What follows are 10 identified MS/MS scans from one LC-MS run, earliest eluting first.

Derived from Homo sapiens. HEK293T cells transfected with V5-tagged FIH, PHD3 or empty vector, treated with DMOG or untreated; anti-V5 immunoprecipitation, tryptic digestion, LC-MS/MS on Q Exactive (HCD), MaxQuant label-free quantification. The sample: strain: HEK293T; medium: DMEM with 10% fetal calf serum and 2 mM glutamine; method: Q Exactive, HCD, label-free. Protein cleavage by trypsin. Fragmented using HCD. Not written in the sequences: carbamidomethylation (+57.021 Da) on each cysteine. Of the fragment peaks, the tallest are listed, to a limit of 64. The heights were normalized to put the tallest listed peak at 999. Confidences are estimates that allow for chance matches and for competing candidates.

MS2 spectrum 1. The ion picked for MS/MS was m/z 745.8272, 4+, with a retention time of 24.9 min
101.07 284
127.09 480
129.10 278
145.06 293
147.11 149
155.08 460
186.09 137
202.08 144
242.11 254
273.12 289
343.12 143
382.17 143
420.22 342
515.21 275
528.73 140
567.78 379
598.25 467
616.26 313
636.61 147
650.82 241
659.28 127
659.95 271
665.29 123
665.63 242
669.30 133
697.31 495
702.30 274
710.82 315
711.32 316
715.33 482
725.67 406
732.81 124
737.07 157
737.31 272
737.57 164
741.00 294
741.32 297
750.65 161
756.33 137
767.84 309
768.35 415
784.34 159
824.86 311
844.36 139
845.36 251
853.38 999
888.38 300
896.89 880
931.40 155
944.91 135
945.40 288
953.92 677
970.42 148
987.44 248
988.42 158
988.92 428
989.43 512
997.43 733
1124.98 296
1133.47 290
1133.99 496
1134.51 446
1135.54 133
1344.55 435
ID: GPSGTDTVSGQSNSGNNGNN[+0.9840]GKEREDSWK (prob. 90%); or GPSGTDTVSGQSNSGNNGN[+0.9840]NGKEREDSWK (prob. 5%)
Precursor mass error: -1.0 ppm; Intensity explained: 69%
Fragment assignments for the first candidate: 101.07 is imm(Q) | 127.09 is a2 | 129.10 is y1-18 | 145.06 is internal SG | 147.11 is y1 | 155.08 is b2 | 186.09 is internal GQ | 202.08 is internal SN | 242.11 is b3 | 273.12 is internal SGQ | 382.17 is b5-18 | 420.22 is y3 | 515.21 is b6 | 567.78 is y9^2 | 598.25 is b7-18 | 616.26 is b7 | 665.29 is y18^3 | 665.63 is y18^3 13C | 697.31 is b8-18 | 710.82 is y12^2 | 711.32 is y12^2 13C | 715.33 is b8 | 741.32 is precursor-18^4 | 767.84 is y13^2 | 768.35 is y13^2 13C | 784.34 is b9-18 | 824.86 is y14^2 | 853.38 is y15^2 | 888.38 is y16-17^2 | 896.89 is y16^2 | 944.91 is y17-18^2 | 945.40 is b28^3 | 953.92 is y17^2 | 970.42 is b11-17 | 987.44 is b11 | 988.42 is y18-18^2 | 988.92 is y18-17^2 | 997.43 is y18^2 | 1124.98 is y21-17^2

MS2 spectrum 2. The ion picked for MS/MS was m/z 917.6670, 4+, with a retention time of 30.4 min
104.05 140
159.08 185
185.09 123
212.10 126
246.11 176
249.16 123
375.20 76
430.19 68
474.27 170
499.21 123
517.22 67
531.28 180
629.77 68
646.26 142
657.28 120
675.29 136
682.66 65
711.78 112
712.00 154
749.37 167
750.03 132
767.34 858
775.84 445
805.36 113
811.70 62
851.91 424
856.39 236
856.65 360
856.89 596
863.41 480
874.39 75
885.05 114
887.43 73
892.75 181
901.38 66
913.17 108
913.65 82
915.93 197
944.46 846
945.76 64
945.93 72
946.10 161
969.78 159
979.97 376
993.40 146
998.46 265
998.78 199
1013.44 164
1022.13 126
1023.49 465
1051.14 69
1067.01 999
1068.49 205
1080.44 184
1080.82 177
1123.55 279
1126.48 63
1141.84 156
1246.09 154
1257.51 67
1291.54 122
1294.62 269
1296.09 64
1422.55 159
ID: TGSPSSSASACSPGGMLSSAGGAPEGKDDKKDTDVGGGGK (prob. 99%)
Precursor mass error: +0.4 ppm; Intensity explained: 69%
Fragment assignments: 104.05 is imm(M) | 159.08 is b2 | 185.09 is internal SP | 212.10 is internal PGG | 246.11 is b3 | 375.20 is y5 | 430.19 is b5 | 474.27 is y6 | 499.21 is b6-18 | 517.22 is b6 | 531.28 is y11^2 | 657.28 is b8-18 | 675.29 is b8 | 682.66 is y22^3 | 749.37 is y24^3 | 805.36 is y9 | 851.91 is y17^2 | 856.39 is y37^4 | 856.65 is y37^4 13C | 856.89 is y37^4 13C2 | 863.41 is y28^3 | 887.43 is y18^2 | 913.17 is precursor-18^4 | 915.93 is y19^2 | 944.46 is y20^2 | 945.76 is y30^3 | 946.10 is y30^3 13C | 979.97 is y21^2 | 993.40 is b11 | 998.46 is y32^3 | 1022.13 is y33^3 | 1023.49 is y22^2 | 1051.14 is y34^3 | 1067.01 is y23^2 | 1080.44 is b12 | 1123.55 is y24^2 | 1246.09 is y27^2 | 1294.62 is y28^2 | 1422.55 is b16

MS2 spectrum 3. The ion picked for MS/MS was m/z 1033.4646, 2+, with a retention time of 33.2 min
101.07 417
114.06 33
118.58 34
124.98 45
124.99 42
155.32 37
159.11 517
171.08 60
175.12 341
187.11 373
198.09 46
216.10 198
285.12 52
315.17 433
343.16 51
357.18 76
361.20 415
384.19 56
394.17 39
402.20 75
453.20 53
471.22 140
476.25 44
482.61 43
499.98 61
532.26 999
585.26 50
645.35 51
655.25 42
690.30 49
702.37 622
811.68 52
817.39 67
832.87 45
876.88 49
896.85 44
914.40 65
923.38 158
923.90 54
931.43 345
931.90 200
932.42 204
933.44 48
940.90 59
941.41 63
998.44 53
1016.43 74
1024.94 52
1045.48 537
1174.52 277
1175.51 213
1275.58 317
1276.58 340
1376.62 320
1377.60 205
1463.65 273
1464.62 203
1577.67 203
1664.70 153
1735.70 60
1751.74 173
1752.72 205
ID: SVQSSNSTTENNN[+0.9840]GLGNWR (prob. 99%)
Precursor mass error: +2.4 ppm; Intensity explained: 77%
Fragment assignments: 101.07 is imm(Q) | 159.11 is a2 | 175.12 is y1 | 187.11 is b2 | 198.09 is internal QS-18 | 216.10 is internal QS | 315.17 is b3 | 343.16 is internal N[+0.9840]GLG | 361.20 is y2 | 384.19 is b4-18 | 402.20 is b4 | 471.22 is b5-18 | 532.26 is y4 | 585.26 is b6-18 | 645.35 is y5 | 690.30 is b7 | 702.37 is y6 | 817.39 is y7 | 832.87 is y15^2 | 914.40 is y8-17 | 931.43 is y8 | 931.90 is y17-17^2 | 1024.94 is precursor-17^2 | 1045.48 is y9 | 1174.52 is y10 | 1275.58 is y11 | 1276.58 is y11 13C | 1376.62 is y12 | 1463.65 is y13 | 1577.67 is y14 | 1664.70 is y15 | 1751.74 is y16

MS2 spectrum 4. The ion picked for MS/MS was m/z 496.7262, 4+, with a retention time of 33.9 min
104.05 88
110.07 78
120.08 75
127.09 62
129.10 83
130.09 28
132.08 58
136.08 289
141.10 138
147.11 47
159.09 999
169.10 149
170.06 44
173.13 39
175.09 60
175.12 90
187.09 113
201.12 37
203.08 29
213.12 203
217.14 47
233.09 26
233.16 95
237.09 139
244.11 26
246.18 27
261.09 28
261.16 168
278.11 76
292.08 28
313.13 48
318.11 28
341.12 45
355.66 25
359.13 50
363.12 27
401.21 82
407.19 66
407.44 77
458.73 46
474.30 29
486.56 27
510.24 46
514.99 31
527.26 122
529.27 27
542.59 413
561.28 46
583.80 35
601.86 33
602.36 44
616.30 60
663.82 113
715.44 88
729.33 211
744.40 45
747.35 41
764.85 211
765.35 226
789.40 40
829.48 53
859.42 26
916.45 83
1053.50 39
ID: DGWPAMCIHGDKSQPER (prob. 99%)
Precursor mass error: +1.5 ppm; Intensity explained: 63%
Fragment assignments: 104.05 is imm(M) | 110.07 is imm(H) | 141.10 is internal PA-28 | 159.09 is imm(W) | 169.10 is internal PA | 175.09 is internal AM-28 | 175.12 is y1 | 203.08 is internal AM | 244.11 is internal GW | 292.08 is internal MC | 341.12 is b3-18 | 359.13 is b3 | 363.12 is internal AMC | 401.21 is y3 | 407.19 is y14^4 | 407.44 is y14^4 13C | 458.73 is y8^2 | 486.56 is y12^3 | 510.24 is y13^3 | 527.26 is y9^2 | 529.27 is y4 | 542.59 is y14^3 | 583.80 is y10^2 | 616.30 is y5 | 663.82 is y11^2 | 729.33 is y12^2 | 744.40 is y6 | 764.85 is y13^2 | 765.35 is y13^2 13C | 859.42 is y7 | 916.45 is y8 | 1053.50 is y9

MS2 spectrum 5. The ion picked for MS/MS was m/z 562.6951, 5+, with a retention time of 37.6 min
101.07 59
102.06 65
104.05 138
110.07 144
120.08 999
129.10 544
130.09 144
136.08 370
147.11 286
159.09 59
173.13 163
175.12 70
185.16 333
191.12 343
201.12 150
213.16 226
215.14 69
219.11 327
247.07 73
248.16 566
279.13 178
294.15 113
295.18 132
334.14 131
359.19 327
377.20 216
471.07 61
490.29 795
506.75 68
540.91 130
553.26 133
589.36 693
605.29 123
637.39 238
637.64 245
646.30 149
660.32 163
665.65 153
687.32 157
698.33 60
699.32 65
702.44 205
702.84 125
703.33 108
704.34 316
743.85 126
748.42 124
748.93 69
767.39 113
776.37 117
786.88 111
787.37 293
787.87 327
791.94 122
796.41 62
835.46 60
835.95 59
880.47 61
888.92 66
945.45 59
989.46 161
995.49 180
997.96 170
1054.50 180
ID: FADQKNPPNQSSNERPPSLLVIETK (prob. 99%)
Precursor mass error: -0.5 ppm; Intensity explained: 63%
Fragment assignments: 101.07 is imm(Q) | 102.06 is imm(E) | 120.08 is imm(F) | 129.10 is y1-18 | 130.09 is y1-17 | 147.11 is y1 | 173.13 is internal SL-28 | 185.16 is internal LV-28 | 191.12 is a2 | 201.12 is internal SL | 213.16 is internal LV | 219.11 is b2 | 248.16 is y2 | 295.18 is y5^2 | 334.14 is b3 | 359.19 is y3-18 | 377.20 is y3 | 490.29 is y4 | 506.75 is b9^2 | 589.36 is y5 | 665.65 is b18^3 | 702.44 is y6 | 704.34 is b6 | 748.42 is y13^2 | 835.46 is y15^2 | 945.45 is b17-18^2 | 989.46 is b18-17^2 | 997.96 is b18^2 | 1054.50 is b19^2

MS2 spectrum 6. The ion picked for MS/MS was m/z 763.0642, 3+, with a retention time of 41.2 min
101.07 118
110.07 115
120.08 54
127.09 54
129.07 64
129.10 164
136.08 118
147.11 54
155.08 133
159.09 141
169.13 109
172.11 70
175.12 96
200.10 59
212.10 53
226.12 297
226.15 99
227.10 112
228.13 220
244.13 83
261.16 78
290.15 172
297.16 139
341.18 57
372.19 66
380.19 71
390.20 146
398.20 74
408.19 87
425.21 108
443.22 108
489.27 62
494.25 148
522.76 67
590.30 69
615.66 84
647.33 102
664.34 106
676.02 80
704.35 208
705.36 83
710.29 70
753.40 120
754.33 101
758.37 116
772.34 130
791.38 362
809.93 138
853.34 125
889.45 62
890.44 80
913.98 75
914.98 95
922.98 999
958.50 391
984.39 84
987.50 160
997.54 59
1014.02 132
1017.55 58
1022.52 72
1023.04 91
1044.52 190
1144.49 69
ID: GSVQAPEISSNSIKDTLAVNEK (prob. 90%)
Precursor mass error: +0.2 ppm; Intensity explained: 42%
Fragment assignments: 101.07 is imm(Q) | 129.10 is y1-18 | 147.11 is y1 | 226.12 is b3-18 | 244.13 is b3 | 297.16 is internal QAP | 372.19 is b4 | 390.20 is y3 | 425.21 is b5-18 | 443.22 is b5 | 489.27 is y4 | 753.40 is y14^2 | 809.93 is y15^2 | 889.45 is y8 | 913.98 is y17-18^2 | 922.98 is y17^2 | 958.50 is y18^2 | 1014.02 is y19-17^2 | 1017.55 is y9 | 1022.52 is y19^2

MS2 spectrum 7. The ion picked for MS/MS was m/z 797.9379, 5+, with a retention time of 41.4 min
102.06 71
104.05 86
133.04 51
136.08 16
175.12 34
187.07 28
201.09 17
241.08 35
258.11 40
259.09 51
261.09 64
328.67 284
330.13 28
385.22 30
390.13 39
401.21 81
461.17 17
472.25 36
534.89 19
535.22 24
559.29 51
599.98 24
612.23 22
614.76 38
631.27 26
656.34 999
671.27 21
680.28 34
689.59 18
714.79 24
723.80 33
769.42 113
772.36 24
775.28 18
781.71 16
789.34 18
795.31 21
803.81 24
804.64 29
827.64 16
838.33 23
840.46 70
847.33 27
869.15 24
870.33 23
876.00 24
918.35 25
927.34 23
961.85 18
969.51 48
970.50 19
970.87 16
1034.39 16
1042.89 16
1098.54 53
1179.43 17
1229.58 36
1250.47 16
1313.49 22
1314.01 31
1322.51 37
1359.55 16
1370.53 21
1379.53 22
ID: QENQEAEREGGMSCSCSSGSGEASAGLMEEALPSAPER (prob. 99%)
Precursor mass error: +1.6 ppm; Intensity explained: 87%
Fragment assignments: 102.06 is imm(E) | 104.05 is imm(M) | 133.04 is imm(C(cam)) | 175.12 is y1 | 187.07 is internal EG | 201.09 is internal EA | 241.08 is b2-17 | 258.11 is b2 | 259.09 is internal EE | 261.09 is internal ME | 328.67 is y6^2 | 330.13 is internal EAE | 385.22 is y7^2 | 390.13 is internal MEE | 401.21 is y3 | 461.17 is internal MEEA | 472.25 is y4 | 559.29 is y5 | 612.23 is b5-17 | 614.76 is b11^2 | 656.34 is y6 | 680.28 is b12^2 | 714.79 is b13-18^2 | 723.80 is b13^2 | 769.42 is y7 | 795.31 is b14-17^2 | 803.81 is b14^2 | 838.33 is b15-18^2 | 840.46 is y8 | 847.33 is b15^2 | 918.35 is b16-18^2 | 927.34 is b16^2 | 961.85 is b17-18^2 | 969.51 is y9 | 970.87 is b17^2 | 1034.39 is b19-17^2 | 1042.89 is b19^2 | 1098.54 is y10 | 1179.43 is b22^2 | 1229.58 is y11 | 1313.49 is b26-18^2 | 1322.51 is b26^2 | 1359.55 is b12 | 1370.53 is b27-17^2

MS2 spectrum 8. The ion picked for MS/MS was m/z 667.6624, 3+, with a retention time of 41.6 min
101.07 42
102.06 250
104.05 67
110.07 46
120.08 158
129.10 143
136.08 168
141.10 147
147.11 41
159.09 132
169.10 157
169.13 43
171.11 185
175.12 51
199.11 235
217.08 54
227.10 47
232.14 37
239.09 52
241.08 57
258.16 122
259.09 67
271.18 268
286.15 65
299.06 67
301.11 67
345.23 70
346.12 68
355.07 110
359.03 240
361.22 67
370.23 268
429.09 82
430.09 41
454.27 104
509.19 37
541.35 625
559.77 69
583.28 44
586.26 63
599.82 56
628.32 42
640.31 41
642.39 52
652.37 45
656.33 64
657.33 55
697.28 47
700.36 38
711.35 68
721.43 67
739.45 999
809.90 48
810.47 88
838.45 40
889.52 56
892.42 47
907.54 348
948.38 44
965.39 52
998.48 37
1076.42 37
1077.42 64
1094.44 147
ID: WVNGEYSEEPAPTPVLGR (prob. 99%)
Precursor mass error: +0.7 ppm; Intensity explained: 74%
Fragment assignments: 102.06 is imm(E) | 136.08 is imm(Y) | 141.10 is internal PA-28 | 159.09 is imm(W) | 169.10 is internal PA | 171.11 is internal LG | 175.12 is y1 | 199.11 is internal PT | 217.08 is internal SE | 227.10 is internal EP | 232.14 is y2 | 241.08 is internal EE-18 | 258.16 is a2 | 259.09 is internal EE | 271.18 is y5^2 | 286.15 is b2 | 301.11 is internal NGE | 345.23 is y3 | 346.12 is internal SEE | 361.22 is y7-18^2 | 370.23 is y7^2 | 454.27 is y9^2 | 509.19 is internal EYSE | 541.35 is y5 | 586.26 is b5 | 642.39 is y6 | 721.43 is y7-18 | 739.45 is y7 | 810.47 is y8 | 889.52 is y9-18 | 907.54 is y9 | 948.38 is b8-17 | 965.39 is b8 | 1076.42 is b9-18 | 1077.42 is b9-17 | 1094.44 is b9

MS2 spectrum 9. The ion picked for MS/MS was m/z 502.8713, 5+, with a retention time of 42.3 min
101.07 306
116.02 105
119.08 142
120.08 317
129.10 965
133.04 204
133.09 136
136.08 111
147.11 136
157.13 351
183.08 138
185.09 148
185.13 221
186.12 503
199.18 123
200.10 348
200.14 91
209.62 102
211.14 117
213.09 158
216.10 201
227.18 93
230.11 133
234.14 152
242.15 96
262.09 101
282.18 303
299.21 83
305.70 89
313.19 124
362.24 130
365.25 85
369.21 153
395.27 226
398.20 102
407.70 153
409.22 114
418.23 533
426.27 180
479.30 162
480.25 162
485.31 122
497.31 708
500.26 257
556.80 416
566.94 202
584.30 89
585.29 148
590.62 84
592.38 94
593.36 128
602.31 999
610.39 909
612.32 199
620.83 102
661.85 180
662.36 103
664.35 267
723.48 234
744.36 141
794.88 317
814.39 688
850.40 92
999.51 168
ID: KSPLALLAQTCSQIGKPDPSPSSK (prob. 99%)
Precursor mass error: -0.4 ppm; Intensity explained: 86%
Fragment assignments: 101.07 is imm(Q) | 129.10 is y1-18 | 133.04 is imm(C(cam)) | 147.11 is y1 | 157.13 is internal LA-28 | 185.09 is internal SP | 185.13 is internal LA | 186.12 is internal GK | 199.18 is internal LL-28 | 200.10 is internal AQ | 209.62 is y4^2 | 211.14 is internal PL | 213.09 is internal PD | 216.10 is internal SQ | 227.18 is internal LL | 230.11 is internal QT | 234.14 is y2 | 242.15 is internal QI | 262.09 is internal TC | 282.18 is internal PLA | 299.21 is internal IGK | 305.70 is b6^2 | 313.19 is b3 | 362.24 is b7^2 | 369.21 is internal SPLA | 395.27 is internal PLAL | 398.20 is internal GKPD | 407.70 is y8^2 | 418.23 is y4 | 426.27 is b4 | 479.30 is b5-18 | 497.31 is b5 | 500.26 is y10^2 | 556.80 is y11^2 | 584.30 is y6-18 | 585.29 is y6-17 | 592.38 is b6-18 | 593.36 is b6-17 | 602.31 is y6 | 610.39 is b6 | 612.32 is y12-17^2 | 620.83 is y12^2 | 664.35 is y13^2 | 723.48 is b7 | 744.36 is y14^2 | 794.88 is y15^2 | 814.39 is y8 | 850.40 is y16-17^2 | 999.51 is y10

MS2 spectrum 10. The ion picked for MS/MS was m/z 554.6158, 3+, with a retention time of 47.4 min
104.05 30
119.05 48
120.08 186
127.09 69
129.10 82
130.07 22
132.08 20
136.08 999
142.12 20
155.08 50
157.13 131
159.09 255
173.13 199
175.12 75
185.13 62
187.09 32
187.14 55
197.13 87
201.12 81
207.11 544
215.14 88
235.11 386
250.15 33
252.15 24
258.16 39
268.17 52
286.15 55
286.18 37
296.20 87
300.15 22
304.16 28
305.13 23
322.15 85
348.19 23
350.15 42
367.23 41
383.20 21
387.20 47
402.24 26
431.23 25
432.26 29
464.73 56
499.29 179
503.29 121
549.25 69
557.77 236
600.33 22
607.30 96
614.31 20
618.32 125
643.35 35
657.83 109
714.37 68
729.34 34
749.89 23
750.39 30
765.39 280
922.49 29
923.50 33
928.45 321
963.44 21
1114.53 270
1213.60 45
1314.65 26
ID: YAITVWYFDAKER (prob. 99%)
Precursor mass error: +0.4 ppm; Intensity explained: 84%
Fragment assignments: 120.08 is imm(F) | 136.08 is imm(Y) | 157.13 is internal AI-28 | 159.09 is imm(W) | 173.13 is internal TV-28 | 175.12 is y1 | 185.13 is internal AI | 187.14 is internal IT-28 | 197.13 is internal IT-18 | 201.12 is internal TV | 207.11 is a2 | 215.14 is internal IT | 235.11 is b2 | 252.15 is y4^2 | 268.17 is internal AIT-18 | 286.15 is y2-18 | 286.18 is internal AIT | 304.16 is y2 | 322.15 is internal WY-28 | 348.19 is b3 | 350.15 is internal WY | 383.20 is y6^2 | 387.20 is internal TVW | 431.23 is b4-18 | 432.26 is y3 | 464.73 is y7^2 | 503.29 is y4 | 549.25 is y8-17^2 | 557.77 is y8^2 | 607.30 is y9^2 | 618.32 is y5 | 657.83 is y10^2 | 714.37 is y11^2 | 749.89 is y12^2 | 750.39 is y12^2 13C | 765.39 is y6 | 928.45 is y7 | 1114.53 is y8 | 1213.60 is y9 | 1314.65 is y10